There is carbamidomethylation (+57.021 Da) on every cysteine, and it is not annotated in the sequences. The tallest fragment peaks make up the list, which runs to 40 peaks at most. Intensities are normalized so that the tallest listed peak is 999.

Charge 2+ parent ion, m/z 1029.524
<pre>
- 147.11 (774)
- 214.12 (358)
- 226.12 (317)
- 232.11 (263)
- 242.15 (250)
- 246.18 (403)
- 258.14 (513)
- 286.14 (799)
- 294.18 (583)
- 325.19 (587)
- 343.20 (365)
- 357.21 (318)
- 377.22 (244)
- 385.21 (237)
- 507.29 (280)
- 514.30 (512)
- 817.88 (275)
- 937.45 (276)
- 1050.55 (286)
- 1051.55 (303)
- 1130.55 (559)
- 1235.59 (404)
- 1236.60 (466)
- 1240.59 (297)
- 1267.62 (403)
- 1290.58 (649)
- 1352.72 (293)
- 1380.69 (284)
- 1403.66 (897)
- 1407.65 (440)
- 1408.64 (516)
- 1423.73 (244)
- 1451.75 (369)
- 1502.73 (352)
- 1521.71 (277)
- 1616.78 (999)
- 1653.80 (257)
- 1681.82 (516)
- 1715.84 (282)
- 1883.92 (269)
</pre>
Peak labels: none
Candidate peptides: no confident match
Observed mass: 2057.033 Da

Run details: Taxonomy: Hyphomicrobium sp. MC8b. Conditions of this sample: strain: MC8b; material: cells; medium: mineral minimal medium; time: exponential phase; genome: PRJEB40967. Digestion protease: trypsin. The instrument in this experiment was Q Exactive HF.